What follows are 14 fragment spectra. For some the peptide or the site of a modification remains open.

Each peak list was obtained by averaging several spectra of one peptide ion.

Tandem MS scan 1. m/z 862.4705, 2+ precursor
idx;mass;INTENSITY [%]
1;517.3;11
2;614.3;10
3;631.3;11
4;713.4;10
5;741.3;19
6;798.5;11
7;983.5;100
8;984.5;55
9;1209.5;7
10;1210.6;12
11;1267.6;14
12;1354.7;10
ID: KGPSSGNLPAALDVEIR, 0.90
Molecular formula: C74H126N22O25
Matched intensity: 93%
Order taken from the database: K1-S4, N7-L8, P9-L12, D13-R17
Interpreted peaks: 614.3 y5-17; 631.3 y5; 713.4 a8; 741.3 b8; 798.5 y16(2+) or y7-17; 983.5 y9; 984.5 y9 M+1; 1210.6 y11; 1267.6 y12; 1354.7 y13

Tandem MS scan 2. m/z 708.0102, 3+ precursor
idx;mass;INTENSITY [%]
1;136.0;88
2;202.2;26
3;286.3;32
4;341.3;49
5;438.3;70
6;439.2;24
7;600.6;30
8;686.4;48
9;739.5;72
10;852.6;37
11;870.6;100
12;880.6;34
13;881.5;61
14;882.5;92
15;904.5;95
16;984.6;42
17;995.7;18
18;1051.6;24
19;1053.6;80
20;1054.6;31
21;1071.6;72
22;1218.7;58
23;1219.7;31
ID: KPEIMASINSFFADPPKDD, 0.90
Molecular formula: C95H144N22O31S
Matched intensity: 59%
Order taken from the database: K1-I8, F12-A13, P15-D19
Interpreted peaks: 286.3 y5(2+); 686.4 y6; 739.5 b7-18; 852.6 b8-18; 870.6 b8; 904.5 y8; 984.6 b9; 1051.6 y9; 1053.6 b10-18; 1054.6 b10-18 M+1; 1071.6 b10; 1218.7 b11; 1219.7 b11 M+1

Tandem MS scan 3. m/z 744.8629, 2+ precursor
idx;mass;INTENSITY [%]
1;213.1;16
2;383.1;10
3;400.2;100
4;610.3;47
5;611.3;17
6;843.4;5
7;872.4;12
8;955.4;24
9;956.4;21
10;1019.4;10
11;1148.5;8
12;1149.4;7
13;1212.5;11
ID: IVEQM(ox)DM(ox)PLPGAR, 0.90
Molecular formula: C62H105N17O21S2
Matched intensity: 73%
Order taken from the database: I1-V2, E3-Q4, D6-M7, P8-L9, P10-R13
Interpreted peaks: 213.1 b2; 383.1 y4-17; 400.2 y4; 610.3 y6; 611.3 y6 M+1; 872.4 y8; 1019.4 y9

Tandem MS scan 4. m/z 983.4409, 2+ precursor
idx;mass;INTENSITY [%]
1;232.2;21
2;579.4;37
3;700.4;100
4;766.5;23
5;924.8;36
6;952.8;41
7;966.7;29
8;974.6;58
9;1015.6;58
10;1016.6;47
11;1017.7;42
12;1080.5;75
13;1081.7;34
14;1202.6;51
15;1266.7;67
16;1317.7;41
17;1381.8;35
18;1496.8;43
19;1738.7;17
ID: KVELDDWEDAADM(ox)STPK, 0.90
Molecular formula: C83H128N20O33S
Matched intensity: 67%
Order taken from the database: K1-V2, E3-L4, D9-D12, M13-K17
Interpreted peaks: 579.4 y5; 700.4 b6; 974.6 precursor-18(2+); 1015.6 b8; 1016.6 b8 M+1; 1080.5 y10; 1081.7 y10 M+1; 1266.7 y11; 1381.8 y12; 1496.8 y13; 1738.7 y15

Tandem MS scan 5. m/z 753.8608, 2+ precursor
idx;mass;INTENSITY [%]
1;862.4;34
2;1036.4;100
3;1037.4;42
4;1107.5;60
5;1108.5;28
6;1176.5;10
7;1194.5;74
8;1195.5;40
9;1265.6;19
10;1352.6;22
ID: GPSASASSSSQQGSIR, 0.90
Molecular formula: C58H99N21O26
Matched intensity: 100%
Order taken from the database: G1-P2, S9-R16
Interpreted peaks: 862.4 y8; 1036.4 y10; 1037.4 y10 M+1; 1107.5 y11; 1108.5 y11 M+1; 1176.5 y12-18; 1194.5 y12; 1195.5 y12 M+1; 1265.6 y13; 1352.6 y14

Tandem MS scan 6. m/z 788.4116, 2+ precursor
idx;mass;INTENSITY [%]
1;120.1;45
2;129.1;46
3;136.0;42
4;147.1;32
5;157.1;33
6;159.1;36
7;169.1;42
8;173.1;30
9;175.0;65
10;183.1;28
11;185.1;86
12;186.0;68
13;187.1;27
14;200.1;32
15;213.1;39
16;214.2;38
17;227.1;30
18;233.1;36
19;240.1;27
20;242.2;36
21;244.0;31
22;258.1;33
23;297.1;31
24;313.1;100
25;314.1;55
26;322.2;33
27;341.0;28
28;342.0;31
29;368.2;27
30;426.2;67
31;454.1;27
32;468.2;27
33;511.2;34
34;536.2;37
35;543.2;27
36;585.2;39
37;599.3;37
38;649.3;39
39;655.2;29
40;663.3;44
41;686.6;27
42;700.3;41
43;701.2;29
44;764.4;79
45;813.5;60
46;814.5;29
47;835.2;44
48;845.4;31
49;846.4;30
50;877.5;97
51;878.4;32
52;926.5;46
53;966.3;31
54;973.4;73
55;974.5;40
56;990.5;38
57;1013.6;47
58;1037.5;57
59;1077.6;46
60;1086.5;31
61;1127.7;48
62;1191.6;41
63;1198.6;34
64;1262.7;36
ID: GQQANSLLDLM(ox)TIR, 0.99
Molecular formula: C65H114N20O23S
Matched intensity: 23%
Order taken from the database: G1-Q3, M11-I13
Interpreted peaks: 157.1 y1-18; 175.0 y1; 297.1 b3-17; 368.2 b4-17; 536.2 y4; 649.3 y5; 764.4 y6; 877.5 y7; 878.4 y7 M+1; 990.5 y8; 1077.6 y9; 1191.6 y10; 1262.7 y11

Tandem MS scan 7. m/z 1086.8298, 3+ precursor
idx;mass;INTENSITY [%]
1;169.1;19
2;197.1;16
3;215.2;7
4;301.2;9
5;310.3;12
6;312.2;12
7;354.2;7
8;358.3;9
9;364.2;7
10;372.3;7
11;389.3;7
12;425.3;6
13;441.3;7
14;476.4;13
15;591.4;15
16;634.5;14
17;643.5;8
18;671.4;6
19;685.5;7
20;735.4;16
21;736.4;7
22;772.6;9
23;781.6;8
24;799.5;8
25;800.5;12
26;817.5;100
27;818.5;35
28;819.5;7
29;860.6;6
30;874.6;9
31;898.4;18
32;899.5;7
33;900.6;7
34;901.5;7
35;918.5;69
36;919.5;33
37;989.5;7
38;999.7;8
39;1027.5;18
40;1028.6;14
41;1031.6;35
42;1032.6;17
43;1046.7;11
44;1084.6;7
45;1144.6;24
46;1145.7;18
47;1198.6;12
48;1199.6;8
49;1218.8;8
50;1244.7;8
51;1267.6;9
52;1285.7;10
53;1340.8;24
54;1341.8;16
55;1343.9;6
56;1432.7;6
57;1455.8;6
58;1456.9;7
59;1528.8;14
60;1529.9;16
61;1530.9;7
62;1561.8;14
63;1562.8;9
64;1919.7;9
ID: HYASFEYEGNSFELEDPVLLTPEDSNQK, 0.99
Molecular formula: C145H208N34O52
Matched intensity: 72%
Order taken from the database: H1-Y2, A3-E6, L14-E15, P17-V18, P22-E23, N26-K28
Interpreted peaks: 301.2 b2; 354.2 b3-18; 389.3 y3; 441.3 b4-18; 476.4 y4; 591.4 y5; 634.5 b11-18(2+); 643.5 b11(2+); 735.4 b6; 736.4 b6 M+1; 772.6 b13-18(2+); 781.6 b13(2+); 799.5 y7-18; 800.5 y7-17; 817.5 y7; 818.5 y7 M+1; 898.4 b7; 899.5 b7 M+1; 918.5 y8; 919.5 y8 M+1; 999.7 b17-18(2+); 1027.5 b8; 1028.6 b8 M+1; 1031.6 y9; 1032.6 y9 M+1; 1084.6 b9; 1144.6 y10; 1145.7 y10 M+1; 1198.6 b10; 1199.6 b10 M+1; 1267.6 b11-18; 1285.7 b11; 1340.8 y12; 1341.8 y12 M+1; 1432.7 b12; 1455.8 y13; 1456.9 y13 M+1

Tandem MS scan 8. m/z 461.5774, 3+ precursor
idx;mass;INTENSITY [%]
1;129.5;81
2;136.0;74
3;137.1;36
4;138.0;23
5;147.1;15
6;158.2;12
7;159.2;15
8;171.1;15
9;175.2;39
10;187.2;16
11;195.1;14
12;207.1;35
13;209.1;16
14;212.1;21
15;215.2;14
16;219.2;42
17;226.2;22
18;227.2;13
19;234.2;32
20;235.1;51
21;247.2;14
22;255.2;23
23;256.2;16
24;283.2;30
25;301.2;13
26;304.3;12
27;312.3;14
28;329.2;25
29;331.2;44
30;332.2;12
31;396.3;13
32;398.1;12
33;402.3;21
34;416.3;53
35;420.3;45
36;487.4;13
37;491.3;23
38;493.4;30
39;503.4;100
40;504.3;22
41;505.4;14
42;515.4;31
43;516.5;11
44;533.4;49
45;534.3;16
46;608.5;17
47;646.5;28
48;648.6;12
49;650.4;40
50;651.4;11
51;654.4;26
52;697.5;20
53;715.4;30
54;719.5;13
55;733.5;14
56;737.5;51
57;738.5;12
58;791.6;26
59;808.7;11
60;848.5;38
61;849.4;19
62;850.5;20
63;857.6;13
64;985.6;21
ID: HPNALLSFSSGPR, 0.99
Molecular formula: C61H95N19O18
Matched intensity: 44%
Order taken from the database: H1-P2, N3-A4, G11-P12
Interpreted peaks: 158.2 y1-17; 175.2 y1; 207.1 a2; 235.1 b2; 312.3 y3-17; 329.2 y3; 402.3 b4-18; 416.3 y4; 420.3 b4; 503.4 y5; 504.3 y5 M+1; 515.4 b5-18; 516.5 b5-18 M+1; 533.4 b5; 534.3 b5 M+1; 646.5 b6; 650.4 y6; 651.4 y6 M+1; 715.4 b7-18; 733.5 b7; 737.5 y7; 738.5 y7 M+1; 850.5 y8

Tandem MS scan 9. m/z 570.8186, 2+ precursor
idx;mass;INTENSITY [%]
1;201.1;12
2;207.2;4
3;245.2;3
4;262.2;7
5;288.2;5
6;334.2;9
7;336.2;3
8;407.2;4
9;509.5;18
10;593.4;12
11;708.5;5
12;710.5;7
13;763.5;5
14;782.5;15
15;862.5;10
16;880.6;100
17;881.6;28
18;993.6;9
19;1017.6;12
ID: FLVTSFADLK, 0.90
Molecular formula: C55H85N11O15
Matched intensity: 52%
Order taken from the database: V3-S5, F6-K10
Interpreted peaks: 288.2 y5-18(2+); 593.4 y5; 763.5 y7-18; 862.5 y8-18; 880.6 y8; 993.6 y9

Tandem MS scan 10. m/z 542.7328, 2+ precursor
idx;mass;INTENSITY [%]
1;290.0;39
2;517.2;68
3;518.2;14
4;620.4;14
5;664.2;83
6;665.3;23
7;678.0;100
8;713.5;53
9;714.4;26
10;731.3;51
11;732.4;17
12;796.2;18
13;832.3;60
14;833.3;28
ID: GMTMM(ox)LNDR, 0.85
Molecular formula: C41H73N13O15S3
Matched intensity: 38%
Order taken from the database: G1-M4, L6-R9
Interpreted peaks: 290.0 y2 or b3; 517.2 y4; 518.2 y4 M+1; 664.2 y5; 665.3 y5 M+1

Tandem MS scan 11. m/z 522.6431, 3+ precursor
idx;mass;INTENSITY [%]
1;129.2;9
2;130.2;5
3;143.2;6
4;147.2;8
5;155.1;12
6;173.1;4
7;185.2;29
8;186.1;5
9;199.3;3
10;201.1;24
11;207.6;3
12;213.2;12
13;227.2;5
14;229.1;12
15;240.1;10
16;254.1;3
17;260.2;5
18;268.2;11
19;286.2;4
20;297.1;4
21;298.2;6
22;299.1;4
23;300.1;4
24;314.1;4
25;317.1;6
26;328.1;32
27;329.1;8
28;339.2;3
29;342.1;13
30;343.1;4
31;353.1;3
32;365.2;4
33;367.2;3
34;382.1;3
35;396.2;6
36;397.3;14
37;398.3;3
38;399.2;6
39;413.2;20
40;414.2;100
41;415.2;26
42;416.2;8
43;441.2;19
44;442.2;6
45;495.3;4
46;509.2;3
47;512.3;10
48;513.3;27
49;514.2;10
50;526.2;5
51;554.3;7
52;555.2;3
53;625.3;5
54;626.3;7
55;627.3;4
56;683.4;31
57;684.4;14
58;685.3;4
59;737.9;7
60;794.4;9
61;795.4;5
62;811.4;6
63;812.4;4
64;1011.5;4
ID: IVDILAEQ(deam)GIVPGIK, 0.99
Molecular formula: C72H124N16O22
Matched intensity: 55%
Order taken from the database: I1-V2, A6-Q8
Interpreted peaks: 147.2 y1; 207.6 y4(2+); 213.2 b2; 260.2 y2; 317.1 y3; 328.1 b3; 342.1 y7(2+); 396.2 y4-18; 413.2 a4; 414.2 y4; 415.2 y4 M+1; 441.2 b4; 495.3 y5-18; 513.3 y5; 514.2 y5 M+1; 554.3 b5; 555.2 b5 M+1; 626.3 y6; 627.3 y6 M+1; 683.4 y7; 684.4 y7 M+1

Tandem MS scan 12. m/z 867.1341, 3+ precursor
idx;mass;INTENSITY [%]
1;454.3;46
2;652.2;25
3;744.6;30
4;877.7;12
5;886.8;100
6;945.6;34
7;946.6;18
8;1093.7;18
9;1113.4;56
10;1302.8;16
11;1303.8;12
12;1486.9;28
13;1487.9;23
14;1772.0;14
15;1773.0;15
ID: GFVAPQLDPSTPSPIFGGSTGGLLRK, 0.60
Interpreted peaks: 454.3 b5-18; 652.2 y13(2+); 744.6 y7; 877.7 y18-18(2+); 886.8 y18(2+); 945.6 y10; 946.6 y10 M+1; 1113.4 y22(2+); 1302.8 y13; 1303.8 y13 M+1; 1486.9 y15; 1487.9 y15 M+1; 1772.0 y18; 1773.0 y18 M+1

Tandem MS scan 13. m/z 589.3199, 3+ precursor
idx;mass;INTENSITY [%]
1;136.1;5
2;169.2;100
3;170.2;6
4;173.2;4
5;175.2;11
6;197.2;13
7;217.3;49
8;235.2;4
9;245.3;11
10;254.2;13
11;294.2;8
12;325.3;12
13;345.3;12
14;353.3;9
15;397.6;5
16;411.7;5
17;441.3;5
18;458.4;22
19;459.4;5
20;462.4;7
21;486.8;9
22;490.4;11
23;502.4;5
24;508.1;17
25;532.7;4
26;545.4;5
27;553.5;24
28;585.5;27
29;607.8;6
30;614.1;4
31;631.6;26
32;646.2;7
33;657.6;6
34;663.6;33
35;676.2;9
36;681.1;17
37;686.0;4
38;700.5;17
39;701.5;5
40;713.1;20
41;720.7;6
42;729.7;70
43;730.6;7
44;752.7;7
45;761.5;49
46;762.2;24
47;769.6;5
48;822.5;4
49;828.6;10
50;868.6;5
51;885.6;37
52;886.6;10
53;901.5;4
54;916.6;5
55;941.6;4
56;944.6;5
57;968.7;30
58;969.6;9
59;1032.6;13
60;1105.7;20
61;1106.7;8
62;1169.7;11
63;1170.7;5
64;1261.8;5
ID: IMPVGVHM(ox)GQLELGLR, 0.99
Molecular formula: C77H132N22O21S2
Matched intensity: 44%
Order taken from the database: I1-M2, G5-V6, G14-L15
Interpreted peaks: 173.2 y3(2+); 175.2 y1; 217.3 a2; 245.3 b2; 294.2 y5(2+); 325.3 b3-17; 345.3 y3; 458.4 y4; 459.4 y4 M+1; 508.1 y14(3+) or y9-18(2+); 585.5 y10(2+); 663.6 y12(2+); 700.5 y6; 701.5 y6 M+1; 713.1 y13(2+); 752.7 y14-18(2+); 761.5 y14(2+); 828.6 y7; 868.6 y8-17; 885.6 y8; 886.6 y8 M+1; 1032.6 y9; 1169.7 y10; 1170.7 y10 M+1

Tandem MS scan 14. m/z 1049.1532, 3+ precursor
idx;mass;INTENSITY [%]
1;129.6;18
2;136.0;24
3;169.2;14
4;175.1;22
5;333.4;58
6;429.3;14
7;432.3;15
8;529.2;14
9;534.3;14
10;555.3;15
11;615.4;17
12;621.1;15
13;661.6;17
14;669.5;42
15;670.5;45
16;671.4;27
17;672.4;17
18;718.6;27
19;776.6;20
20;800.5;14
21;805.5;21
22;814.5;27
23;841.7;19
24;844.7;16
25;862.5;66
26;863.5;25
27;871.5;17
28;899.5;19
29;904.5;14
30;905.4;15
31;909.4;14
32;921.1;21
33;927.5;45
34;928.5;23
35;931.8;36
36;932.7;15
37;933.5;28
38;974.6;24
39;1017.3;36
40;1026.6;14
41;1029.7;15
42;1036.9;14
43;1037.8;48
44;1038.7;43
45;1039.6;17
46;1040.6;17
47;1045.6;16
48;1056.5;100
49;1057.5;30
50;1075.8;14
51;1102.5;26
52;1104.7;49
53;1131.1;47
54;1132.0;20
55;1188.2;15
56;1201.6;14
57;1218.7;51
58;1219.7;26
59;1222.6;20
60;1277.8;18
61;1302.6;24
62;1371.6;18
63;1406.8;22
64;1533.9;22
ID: HSSSGVDSGIEPSMLGADSLNGNAGSGQTVGTR, 0.99
Molecular formula: C125H205N41O52S
Matched intensity: 50%
Order taken from the database: H1-V6, S8-G9, P12-S13, L15-A17, D18-L20, G22-N23, Q28-T29, G31-T32
Interpreted peaks: 175.1 y1; 333.4 y3; 432.3 y4; 555.3 b6; 621.1 b13(2+); 661.6 y6; 670.5 b7; 718.6 y7; 805.5 y8; 814.5 b9; 862.5 y9; 863.5 y9 M+1; 909.4 b10-18; 927.5 b10; 928.5 b10 M+1; 933.5 y10; 1029.7 y11-18; 1045.6 y22(2+); 1056.5 b11; 1057.5 b11 M+1; 1104.7 y12; 1201.6 y13-17; 1218.7 y13; 1219.7 y13 M+1; 1222.6 b13-18; 1371.6 b14; 1533.9 y16

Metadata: Organism(s): Zea mays. Fragmentation was done with HCD. Fragment m/z values are accurate only to about 0.5.